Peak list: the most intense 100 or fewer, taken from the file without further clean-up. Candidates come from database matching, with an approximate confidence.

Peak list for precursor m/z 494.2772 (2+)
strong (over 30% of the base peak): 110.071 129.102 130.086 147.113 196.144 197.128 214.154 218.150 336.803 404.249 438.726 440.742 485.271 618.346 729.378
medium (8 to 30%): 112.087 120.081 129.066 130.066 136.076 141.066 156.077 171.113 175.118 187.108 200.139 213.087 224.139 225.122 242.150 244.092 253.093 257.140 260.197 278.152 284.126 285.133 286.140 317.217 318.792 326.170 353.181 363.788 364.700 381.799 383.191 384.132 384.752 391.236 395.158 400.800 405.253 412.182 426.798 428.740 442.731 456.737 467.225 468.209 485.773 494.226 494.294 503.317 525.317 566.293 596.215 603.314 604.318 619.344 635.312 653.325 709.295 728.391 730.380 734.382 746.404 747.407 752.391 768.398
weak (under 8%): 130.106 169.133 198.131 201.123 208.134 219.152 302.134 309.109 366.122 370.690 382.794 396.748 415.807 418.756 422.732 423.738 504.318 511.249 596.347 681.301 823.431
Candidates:
1. QLQDVSVAK (confidence 0.99)
PTMs: none | Molecular formula: C42H74N12O15 | Monoisotopic mass: 986.5397 Da | Intensity explained: 46% | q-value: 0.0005 | Neutral mass: 986.540 Da | Stretches of unproven order: Q1-L2
Ion assignments: 129.102 y1-H2O, 130.086 y1-NH3, 130.106 y1-H2O 13C, 147.113 y1, 200.139 y2-H2O, 201.123 y2-NH3, 214.154 a2, 218.150 y2, 219.152 y2 13C, 224.139 b2-H2O, 225.122 b2-NH3, 242.150 b2, 284.126 internal DVS-H2O, 302.134 internal DVS, 317.217 y3, 353.181 b3-NH3, 364.700 y7-H2O^2+, 404.249 y4, 405.253 y4 13C, 467.225 b4-H2O, 468.209 b4-NH3, 485.271 parent-H2O^2+, 485.773 parent-H2O^2+ 13C, 503.317 y5, 504.318 y5 13C, 566.293 b5-H2O, 618.346 y6, 619.344 y6 13C, 653.325 b6-H2O, 728.391 y7-H2O, 729.378 y7-NH3, 730.380 y7-NH3 13C, 746.404 y7, 747.407 y7 13C, 752.391 b7-H2O, 823.431 b8-H2O

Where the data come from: Digest: trypsin. Note that the data were acquired on Q Exactive with HCD fragmentation.